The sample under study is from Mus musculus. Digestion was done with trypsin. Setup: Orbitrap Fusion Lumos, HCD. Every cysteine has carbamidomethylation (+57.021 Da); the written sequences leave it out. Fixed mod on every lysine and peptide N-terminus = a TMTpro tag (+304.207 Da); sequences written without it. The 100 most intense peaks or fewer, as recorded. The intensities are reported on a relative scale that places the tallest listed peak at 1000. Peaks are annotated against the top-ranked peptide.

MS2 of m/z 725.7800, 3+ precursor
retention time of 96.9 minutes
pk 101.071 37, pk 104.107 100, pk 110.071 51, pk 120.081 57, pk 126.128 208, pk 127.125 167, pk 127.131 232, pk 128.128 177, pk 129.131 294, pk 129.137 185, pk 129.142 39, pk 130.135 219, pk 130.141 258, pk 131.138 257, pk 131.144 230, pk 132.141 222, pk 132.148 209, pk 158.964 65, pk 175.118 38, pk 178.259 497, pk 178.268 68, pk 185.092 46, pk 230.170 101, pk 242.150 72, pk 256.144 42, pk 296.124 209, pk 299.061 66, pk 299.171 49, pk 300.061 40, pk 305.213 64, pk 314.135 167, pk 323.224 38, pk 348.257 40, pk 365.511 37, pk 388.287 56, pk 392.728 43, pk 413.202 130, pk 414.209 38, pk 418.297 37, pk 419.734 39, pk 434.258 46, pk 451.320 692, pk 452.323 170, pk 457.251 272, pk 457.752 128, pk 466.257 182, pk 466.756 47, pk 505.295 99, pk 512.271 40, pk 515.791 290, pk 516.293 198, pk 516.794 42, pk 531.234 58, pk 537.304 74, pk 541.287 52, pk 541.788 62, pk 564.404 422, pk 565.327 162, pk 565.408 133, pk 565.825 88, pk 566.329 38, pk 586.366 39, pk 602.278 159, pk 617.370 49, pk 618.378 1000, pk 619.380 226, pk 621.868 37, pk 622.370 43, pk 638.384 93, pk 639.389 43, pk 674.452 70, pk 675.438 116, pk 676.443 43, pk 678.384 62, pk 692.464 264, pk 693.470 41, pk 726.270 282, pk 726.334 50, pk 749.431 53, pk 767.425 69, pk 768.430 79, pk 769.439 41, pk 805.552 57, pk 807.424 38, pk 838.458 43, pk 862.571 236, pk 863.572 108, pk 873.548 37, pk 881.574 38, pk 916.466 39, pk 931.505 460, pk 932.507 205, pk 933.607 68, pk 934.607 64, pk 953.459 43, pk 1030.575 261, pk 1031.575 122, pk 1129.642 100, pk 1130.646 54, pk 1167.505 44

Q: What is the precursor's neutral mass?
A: Neutral mass: 2174.318 Da; formula: (m/z − 1.00728) × 3.

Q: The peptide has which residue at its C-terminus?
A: K (lysine).

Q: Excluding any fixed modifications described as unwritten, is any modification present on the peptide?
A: No reportable modification.

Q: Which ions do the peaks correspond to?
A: 451.320 -> y1, 564.404 -> y2, 692.464 -> y3, 805.552 -> y4, 862.571 -> y5, 933.607 -> y6, 434.258 -> b1, 505.295 -> b2, 618.378 -> b3, 931.505 -> b6, 1030.575 -> b7, 1129.642 -> b8, 674.452 -> y3-H2O, 675.438 -> y3-NH3, 185.092 -> int. PS, 242.150 -> int. IQ, 296.124 -> int. PSE-H2O, 299.171 -> int. GIQ, 314.135 -> int. PSE, 413.202 -> int. PSEV, 512.271 -> int. PSEVV, 101.071 -> imm Q, 305.213 -> intact tag, 126.128 -> reporter, 127.125 -> reporter, 127.131 -> reporter, 128.128 -> reporter, 129.131 -> reporter, 129.137 -> reporter, 129.142 -> reporter, 130.135 -> reporter, 130.141 -> reporter, 131.138 -> reporter, 131.144 -> reporter, 132.141 -> reporter, 132.148 -> reporter, 414.209 -> int. PSEV 13C, 452.323 -> y1 13C, 565.408 -> y2 13C, 619.380 -> b3 13C, 676.443 -> y3-NH3 13C, 693.470 -> y3 13C, 863.572 -> y5 13C, 932.507 -> b6 13C, 934.607 -> y6 13C, 1031.575 -> b7 13C, 1130.646 -> b8 13C

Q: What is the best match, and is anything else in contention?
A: EAIPSEVVLAGIQLK - 0.99

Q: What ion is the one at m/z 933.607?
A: m/z 933.607 is y6: the last 6 residues (AGIQLK), charge 1+.

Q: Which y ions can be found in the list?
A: y1, y2, y3, y4, y5 and y6.

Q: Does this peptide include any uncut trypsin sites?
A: There are none.